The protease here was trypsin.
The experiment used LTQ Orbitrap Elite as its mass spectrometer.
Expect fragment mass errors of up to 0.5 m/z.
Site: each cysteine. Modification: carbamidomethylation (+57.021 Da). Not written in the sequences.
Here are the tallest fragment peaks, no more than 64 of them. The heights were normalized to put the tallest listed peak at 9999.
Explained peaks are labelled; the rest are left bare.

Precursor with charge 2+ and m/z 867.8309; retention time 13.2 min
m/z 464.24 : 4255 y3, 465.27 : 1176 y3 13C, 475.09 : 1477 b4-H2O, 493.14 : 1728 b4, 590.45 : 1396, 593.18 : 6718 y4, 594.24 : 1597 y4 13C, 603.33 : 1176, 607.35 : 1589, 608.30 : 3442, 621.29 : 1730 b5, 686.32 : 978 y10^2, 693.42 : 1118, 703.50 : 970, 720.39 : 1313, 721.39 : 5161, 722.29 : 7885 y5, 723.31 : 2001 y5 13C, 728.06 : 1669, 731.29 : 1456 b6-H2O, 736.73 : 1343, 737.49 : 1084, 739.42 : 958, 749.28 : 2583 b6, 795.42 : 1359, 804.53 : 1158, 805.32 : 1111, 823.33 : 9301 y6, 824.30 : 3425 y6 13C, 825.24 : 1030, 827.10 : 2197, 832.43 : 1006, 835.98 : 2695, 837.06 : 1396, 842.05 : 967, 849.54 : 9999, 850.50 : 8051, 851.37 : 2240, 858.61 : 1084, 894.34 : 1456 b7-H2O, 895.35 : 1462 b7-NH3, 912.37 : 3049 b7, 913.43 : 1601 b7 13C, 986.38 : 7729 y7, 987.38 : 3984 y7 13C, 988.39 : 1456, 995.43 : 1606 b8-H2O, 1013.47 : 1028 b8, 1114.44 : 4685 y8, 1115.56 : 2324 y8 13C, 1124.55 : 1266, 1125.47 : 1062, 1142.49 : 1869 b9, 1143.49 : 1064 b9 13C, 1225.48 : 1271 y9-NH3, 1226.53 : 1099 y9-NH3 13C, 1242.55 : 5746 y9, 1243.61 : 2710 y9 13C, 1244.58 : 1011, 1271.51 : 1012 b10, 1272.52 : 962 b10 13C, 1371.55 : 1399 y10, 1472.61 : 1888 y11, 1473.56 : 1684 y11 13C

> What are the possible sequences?
1. DM(+15.99)TEQQYTEECER [0.99]